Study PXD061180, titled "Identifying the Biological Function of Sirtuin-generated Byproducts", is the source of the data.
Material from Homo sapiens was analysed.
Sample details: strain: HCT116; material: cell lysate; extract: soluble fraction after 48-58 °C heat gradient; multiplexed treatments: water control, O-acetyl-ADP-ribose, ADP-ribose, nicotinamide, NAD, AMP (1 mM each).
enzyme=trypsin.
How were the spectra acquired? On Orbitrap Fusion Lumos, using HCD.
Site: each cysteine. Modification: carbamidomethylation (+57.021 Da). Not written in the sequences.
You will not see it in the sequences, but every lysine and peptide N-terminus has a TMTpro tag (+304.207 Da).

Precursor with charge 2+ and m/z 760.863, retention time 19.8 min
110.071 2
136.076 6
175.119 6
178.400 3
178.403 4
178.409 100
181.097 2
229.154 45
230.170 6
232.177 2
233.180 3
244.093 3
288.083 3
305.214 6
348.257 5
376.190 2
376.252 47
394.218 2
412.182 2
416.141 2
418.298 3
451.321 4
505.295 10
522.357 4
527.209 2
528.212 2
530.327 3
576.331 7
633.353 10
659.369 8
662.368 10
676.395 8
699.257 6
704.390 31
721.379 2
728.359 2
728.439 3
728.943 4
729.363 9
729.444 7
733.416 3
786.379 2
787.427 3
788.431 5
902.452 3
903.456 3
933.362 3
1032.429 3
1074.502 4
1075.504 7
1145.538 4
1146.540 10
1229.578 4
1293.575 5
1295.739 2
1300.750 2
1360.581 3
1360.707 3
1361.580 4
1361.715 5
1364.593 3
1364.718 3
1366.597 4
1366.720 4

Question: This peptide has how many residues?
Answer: Length: 12 residues.

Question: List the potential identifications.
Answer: APGEQDGDAM(ox)PL
Match confidence: 99%

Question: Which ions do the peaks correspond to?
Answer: 229.154 y2; 244.093 int(GDA); 288.083 int(DGD); 305.214 whole tag; 348.257 a1; 376.190 y3; 376.252 b1; 412.182 int(PGEQ); 416.141 int(QDGD); 527.209 int(PGEQD); 530.327 b3; 659.369 b4; 787.427 b5; 902.452 b6; 903.456 b6 isotope; 1074.502 b8; 1145.538 b9

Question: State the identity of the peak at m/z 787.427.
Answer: The m/z 787.427 peak is b5, meaning the first 5 residues (APGEQ), charge 1+.

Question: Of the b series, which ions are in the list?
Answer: b1, b3, b4, b5, b6, b8 and b9.